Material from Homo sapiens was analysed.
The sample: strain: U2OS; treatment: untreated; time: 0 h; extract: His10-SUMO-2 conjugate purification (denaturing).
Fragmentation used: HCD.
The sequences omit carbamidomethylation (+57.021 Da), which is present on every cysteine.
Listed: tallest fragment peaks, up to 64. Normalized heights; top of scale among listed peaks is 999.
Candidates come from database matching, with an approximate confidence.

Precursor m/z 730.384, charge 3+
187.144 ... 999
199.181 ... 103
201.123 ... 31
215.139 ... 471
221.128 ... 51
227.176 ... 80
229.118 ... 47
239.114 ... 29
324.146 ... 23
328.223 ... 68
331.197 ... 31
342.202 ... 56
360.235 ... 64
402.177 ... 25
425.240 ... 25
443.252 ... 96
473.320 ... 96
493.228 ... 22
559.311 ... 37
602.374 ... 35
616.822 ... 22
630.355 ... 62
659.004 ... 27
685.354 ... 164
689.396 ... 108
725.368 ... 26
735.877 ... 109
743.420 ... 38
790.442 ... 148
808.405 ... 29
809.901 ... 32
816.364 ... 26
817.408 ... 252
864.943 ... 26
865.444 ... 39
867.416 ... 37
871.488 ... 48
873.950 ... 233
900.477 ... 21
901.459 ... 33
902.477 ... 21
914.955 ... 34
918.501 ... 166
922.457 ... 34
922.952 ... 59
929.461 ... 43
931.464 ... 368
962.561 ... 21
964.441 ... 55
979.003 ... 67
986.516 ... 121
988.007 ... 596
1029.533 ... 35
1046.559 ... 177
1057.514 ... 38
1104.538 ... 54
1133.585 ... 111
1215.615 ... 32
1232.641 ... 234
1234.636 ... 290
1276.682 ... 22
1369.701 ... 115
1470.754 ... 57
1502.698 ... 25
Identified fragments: y3 +GRK = 360.235, y4 +L = 473.320, y6 +SE = 689.396, y7 +T = 790.442, y8 +Q = 918.501, y9 +Q = 1046.559, y10 +W = 1232.641, y10^2 = 616.822, y11 +H = 1369.701, y11^2 = 685.354, y12 +T = 1470.754, y12^2 = 735.877, y13^2 +Y = 817.408, y14^2 +I = 873.950, y15^2 +D = 931.464, y16^2 +L = 988.007, y16^3 = 659.004, b2 +TL = 215.139, b3 +L = 328.223, b4 +D = 443.252, y9-NH3 = 1029.533, y10-NH3 = 1215.615, y13-H2O^2 = 808.405, y14-H2O^2 = 864.943, y14-NH3^2 = 865.444, y15-H2O^2 = 922.457, y15-NH3^2 = 922.952, y16-H2O^2 = 979.003, b4-H2O = 425.240, a2 = 187.144, internal LL-CO = 199.181, internal LD-CO = 201.123, internal LL = 227.176, internal LD = 229.118, internal TH = 239.114, internal HW = 324.146, internal LLD = 342.202, internal YTH = 402.177, internal DIYT = 493.228
Call: TLLDIYTHWQQTSELGRK - 99%
Chemical formula: C98H153N27O30
Monoisotopic mass: 2188.1277 Da
Matched intensity: 80%
Bond coverage: 13 of 17
Protein match: Treacle protein (TCOF1, Q13428)
Residues: 45-62
Organism: Homo sapiens